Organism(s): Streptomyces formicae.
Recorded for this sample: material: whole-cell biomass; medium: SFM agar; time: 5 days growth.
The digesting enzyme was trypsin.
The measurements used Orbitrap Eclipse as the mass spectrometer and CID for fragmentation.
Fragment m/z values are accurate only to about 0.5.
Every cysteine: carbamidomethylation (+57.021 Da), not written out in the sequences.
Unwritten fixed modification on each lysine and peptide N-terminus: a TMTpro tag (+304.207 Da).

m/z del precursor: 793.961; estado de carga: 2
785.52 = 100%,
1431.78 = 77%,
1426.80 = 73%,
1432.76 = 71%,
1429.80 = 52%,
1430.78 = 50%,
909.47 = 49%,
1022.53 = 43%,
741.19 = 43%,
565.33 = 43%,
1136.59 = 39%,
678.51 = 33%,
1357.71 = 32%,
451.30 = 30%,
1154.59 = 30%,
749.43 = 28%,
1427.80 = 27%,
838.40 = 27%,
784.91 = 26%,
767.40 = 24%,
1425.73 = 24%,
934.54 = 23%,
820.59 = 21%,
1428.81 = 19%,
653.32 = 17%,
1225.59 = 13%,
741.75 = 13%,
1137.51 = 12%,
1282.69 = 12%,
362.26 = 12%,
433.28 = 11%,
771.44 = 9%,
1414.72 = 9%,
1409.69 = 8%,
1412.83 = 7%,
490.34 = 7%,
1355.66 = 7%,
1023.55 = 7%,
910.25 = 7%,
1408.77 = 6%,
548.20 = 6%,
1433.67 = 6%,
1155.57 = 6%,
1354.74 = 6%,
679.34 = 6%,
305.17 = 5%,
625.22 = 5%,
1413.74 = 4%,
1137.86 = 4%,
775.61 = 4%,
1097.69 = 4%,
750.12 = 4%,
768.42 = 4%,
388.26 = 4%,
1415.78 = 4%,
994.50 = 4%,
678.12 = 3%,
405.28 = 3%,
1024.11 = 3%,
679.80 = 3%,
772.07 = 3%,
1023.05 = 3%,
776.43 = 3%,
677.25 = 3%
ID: GAGYNAALNK (99%)
PTMs: only the fixed ones
Elemental formula: C58[13C]14H117N15[15N]4O20
Matched intensity: 41%
Bonds covered: 9 of 9
Taxon: Streptomyces formicae
Precursor neutral mass: 1585.907 Da
Marked peaks:
785.52 = 100% none,
1431.78 = 77% none,
1426.80 = 73% none,
1432.76 = 71% none,
1429.80 = 52% none,
1430.78 = 50% none,
909.47 = 49% b7,
1022.53 = 43% b8,
741.19 = 43% none,
565.33 = 43% y2,
1136.59 = 39% b9,
678.51 = 33% y3,
1357.71 = 32% none,
451.30 = 30% y1,
1154.59 = 30% y8,
749.43 = 28% y4,
1427.80 = 27% none,
838.40 = 27% b6,
784.91 = 26% p-H2O^2,
767.40 = 24% b5,
1425.73 = 24% none,
934.54 = 23% y6,
820.59 = 21% y5,
1428.81 = 19% none,
653.32 = 17% b4,
1225.59 = 13% y9,
741.75 = 13% none,
1137.51 = 12% b9 M+1,
1282.69 = 12% none,
362.26 = 12% b1,
433.28 = 11% b2,
771.44 = 9% none,
1414.72 = 9% none,
1409.69 = 8% none,
1412.83 = 7% none,
490.34 = 7% b3,
1355.66 = 7% none,
1023.55 = 7% none,
910.25 = 7% none,
1408.77 = 6% none,
548.20 = 6% none,
1433.67 = 6% none,
1155.57 = 6% y8 M+1,
1354.74 = 6% none,
679.34 = 6% y3 M+1,
305.17 = 5% none,
625.22 = 5% none,
1413.74 = 4% none,
1137.86 = 4% none,
775.61 = 4% none,
1097.69 = 4% y7,
750.12 = 4% none,
768.42 = 4% b5 M+1,
388.26 = 4% none,
1415.78 = 4% none,
994.50 = 4% a8,
678.12 = 3% none,
405.28 = 3% a2,
1024.11 = 3% none,
679.80 = 3% none,
772.07 = 3% none,
1023.05 = 3% none,
776.43 = 3% none,
677.25 = 3% none